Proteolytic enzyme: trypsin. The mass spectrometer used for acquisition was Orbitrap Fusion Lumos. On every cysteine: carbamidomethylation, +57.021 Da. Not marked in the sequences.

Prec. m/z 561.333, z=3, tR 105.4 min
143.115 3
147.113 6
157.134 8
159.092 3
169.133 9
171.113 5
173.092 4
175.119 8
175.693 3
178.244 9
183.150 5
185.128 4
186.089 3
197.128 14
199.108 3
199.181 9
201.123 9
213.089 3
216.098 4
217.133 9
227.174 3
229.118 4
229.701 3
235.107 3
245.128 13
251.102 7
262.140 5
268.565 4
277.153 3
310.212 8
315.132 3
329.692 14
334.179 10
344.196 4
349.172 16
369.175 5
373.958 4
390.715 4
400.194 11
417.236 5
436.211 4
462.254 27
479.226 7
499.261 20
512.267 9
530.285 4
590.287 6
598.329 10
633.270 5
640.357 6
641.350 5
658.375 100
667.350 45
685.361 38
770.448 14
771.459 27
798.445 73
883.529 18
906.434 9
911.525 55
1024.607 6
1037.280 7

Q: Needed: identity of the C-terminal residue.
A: Lysine, written K.

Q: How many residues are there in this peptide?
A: It contains 15 residues.

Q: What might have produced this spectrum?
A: RQDVVSLLLPVLSDK
Confidence in the match: 99%
Could also be: n/a

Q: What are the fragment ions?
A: 147.113: y1, 169.133: int(PV-CO), 197.128: int(PV), 199.181: int(LL-CO), 201.123: int(SL), 227.174: int(LL), 262.140: y2, 310.212: int(LPV), 329.692: y6^2, 334.179: b6-H2O^2, 349.172: y3, 400.194: b3, 462.254: y4, 499.261: b4, 512.267: int(PVLSD), 598.329: b5, 641.350: y6-NH3, 658.375: y6, 667.350: b6-H2O, 685.361: b6, 770.448: a7, 771.459: y7, 798.445: b7, 883.529: a8, 911.525: b8, 1024.607: b9

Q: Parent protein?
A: 26S proteasome non-ATPase regulatory subunit 2 (g.27577, A0A1B6ETC8, Cuerna arida), residues 466 to 480.

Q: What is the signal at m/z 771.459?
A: The signal at m/z 771.459 is annotated y7: the last 7 residues (LPVLSDK), charge 1+.

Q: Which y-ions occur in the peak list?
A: y1, y2, y3, y4, y6 and y7.